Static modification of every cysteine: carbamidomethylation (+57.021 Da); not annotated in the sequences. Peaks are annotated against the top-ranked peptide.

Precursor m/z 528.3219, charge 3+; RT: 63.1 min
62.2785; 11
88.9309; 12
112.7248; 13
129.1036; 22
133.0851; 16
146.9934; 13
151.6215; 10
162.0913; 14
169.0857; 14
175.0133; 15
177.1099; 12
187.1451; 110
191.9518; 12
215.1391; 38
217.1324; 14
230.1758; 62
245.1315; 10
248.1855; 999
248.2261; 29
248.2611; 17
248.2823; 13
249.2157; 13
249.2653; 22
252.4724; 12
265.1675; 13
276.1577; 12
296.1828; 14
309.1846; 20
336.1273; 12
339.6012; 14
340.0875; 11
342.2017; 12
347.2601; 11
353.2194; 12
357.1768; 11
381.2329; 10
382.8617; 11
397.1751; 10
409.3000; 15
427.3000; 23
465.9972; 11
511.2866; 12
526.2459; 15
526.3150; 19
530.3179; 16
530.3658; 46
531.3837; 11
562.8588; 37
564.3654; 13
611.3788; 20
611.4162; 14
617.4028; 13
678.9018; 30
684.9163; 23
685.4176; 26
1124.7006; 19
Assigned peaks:
- y6, 617.40
- y11, 1124.70
- y11^2, 562.86
- y12^2, 611.38
- y13^2, 684.92
- b2, 215.14
- y1-H2O, 129.10
- y5-NH3^2, 265.17
- a2, 187.15
- y13^2 M+1, 685.42
Best match: TLFPPPTLVAASLKK [high, 90%]
Chemical formula: C76H127N17O19; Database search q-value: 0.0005; Precursor neutral mass: 1581.944 Da; Order not shown by the fragments: T1-L2, P5-V9, A10-K15

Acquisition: Sample source (organism): Chlamydomonas reinhardtii. Cleaved with trypsin. The instrument in this experiment was maXis.